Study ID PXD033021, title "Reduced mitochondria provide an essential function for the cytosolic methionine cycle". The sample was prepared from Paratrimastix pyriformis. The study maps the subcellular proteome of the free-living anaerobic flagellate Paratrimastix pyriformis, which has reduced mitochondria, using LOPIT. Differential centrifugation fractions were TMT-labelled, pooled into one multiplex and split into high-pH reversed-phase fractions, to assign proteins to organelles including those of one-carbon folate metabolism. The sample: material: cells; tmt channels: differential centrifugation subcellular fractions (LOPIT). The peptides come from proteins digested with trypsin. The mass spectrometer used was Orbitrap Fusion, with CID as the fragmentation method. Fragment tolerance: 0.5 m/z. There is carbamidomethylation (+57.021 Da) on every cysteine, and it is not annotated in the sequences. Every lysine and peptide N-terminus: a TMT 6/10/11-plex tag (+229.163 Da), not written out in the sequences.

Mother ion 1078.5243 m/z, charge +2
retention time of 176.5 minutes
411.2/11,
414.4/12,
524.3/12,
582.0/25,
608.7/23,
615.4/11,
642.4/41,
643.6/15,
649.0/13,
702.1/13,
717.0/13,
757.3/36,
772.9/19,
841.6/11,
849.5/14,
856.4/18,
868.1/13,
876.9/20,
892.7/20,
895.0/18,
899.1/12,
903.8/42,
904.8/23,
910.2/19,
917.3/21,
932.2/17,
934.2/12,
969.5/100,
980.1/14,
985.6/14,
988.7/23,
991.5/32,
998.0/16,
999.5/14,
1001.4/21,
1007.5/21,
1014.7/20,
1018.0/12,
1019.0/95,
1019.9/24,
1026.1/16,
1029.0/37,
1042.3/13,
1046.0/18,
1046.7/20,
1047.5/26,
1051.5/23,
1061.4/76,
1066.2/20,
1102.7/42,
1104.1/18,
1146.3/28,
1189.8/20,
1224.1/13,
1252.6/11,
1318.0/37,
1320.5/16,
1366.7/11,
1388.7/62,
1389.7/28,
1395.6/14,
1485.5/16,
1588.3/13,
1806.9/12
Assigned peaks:
m/z 642.4: b3
m/z 643.6: b3 isotope
m/z 757.3: b4
m/z 910.2: y9
m/z 1001.4: b6
m/z 1102.7: b7
m/z 1189.8: b8
m/z 1388.7: b11
m/z 1389.7: b11 isotope
m/z 1806.9: b15
Peptide matches:
- WIIDPFTSGAASSDEMVT 0.99
Calculated mass: 2155.0346 Da
Share of listed intensity explained: 20%
Cleavages seen: 8 of 17
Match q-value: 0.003
Protein's organism: Paratrimastix pyriformis
Precursor neutral mass: 2155.034 Da
Residues whose order the peaks leave open: W1-I3, P5-F6, S12-E15, M16-T18